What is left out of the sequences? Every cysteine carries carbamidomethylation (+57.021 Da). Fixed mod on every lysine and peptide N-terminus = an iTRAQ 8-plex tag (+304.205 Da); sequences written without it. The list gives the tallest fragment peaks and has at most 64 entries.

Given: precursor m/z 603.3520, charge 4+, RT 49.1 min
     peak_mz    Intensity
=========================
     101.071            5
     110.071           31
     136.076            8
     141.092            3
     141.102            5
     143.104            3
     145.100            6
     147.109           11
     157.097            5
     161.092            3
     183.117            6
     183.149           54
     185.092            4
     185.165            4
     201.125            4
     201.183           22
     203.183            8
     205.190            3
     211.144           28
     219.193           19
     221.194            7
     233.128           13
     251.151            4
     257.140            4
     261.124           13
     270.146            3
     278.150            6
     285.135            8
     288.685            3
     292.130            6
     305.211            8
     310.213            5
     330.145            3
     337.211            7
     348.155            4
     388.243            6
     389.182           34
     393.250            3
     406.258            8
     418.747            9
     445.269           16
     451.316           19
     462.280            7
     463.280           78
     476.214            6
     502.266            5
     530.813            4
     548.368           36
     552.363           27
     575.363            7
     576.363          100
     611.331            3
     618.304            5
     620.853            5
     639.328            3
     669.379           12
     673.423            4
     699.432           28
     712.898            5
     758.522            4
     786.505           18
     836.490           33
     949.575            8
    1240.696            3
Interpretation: TGIPIVTSPYQIHFTK (confidence 0.99)
Elemental formula: C99[13C]14H180N26[15N]2O29
Precursor error: -3.8 ppm
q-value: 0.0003
Measured neutral mass: 2409.379 Da
Residues whose order the peaks leave open: V6-T7, Y10-Q11
Fragment ions: 101.07: imm(Q), 110.07: imm(H), 136.08: imm(Y), 157.10: SP-CO internal, 183.15: IP-CO internal, 185.09: SP internal, 201.13: VT internal, 211.14: IP internal, 233.13: PY-CO internal, 251.15: IH internal, 257.14: HF-CO internal, 261.12: PY internal, 285.14: HF internal, 292.13: YQ internal, 305.21: whole tag, 310.21: PIV internal, 330.15: SPY-H2O internal, 348.16: SPY internal, 389.18: PYQ internal, 406.26: b1, 418.75: y4²⁺, 445.27: b2-H2O, 451.32: y1, 463.28: b2, 476.21: SPYQ internal, 502.27: PYQI internal, 530.81: y6-NH3²⁺, 548.37: a3, 552.36: y2, 576.36: b3, 620.85: y7²⁺, 639.33: PYQIH internal, 669.38: y8²⁺, 673.42: b4, 699.43: y3, 712.90: y9²⁺, 786.51: b5, 836.49: y4, 949.58: y5, 1240.70: y7

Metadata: The sample was prepared from Capra hircus. Sample conditions: strain: Anhui white goat; material: ovary; itraq mix: prepubertal and pubertal ovaries. Protease for the digest: trypsin. Source instrument: Q Exactive HF.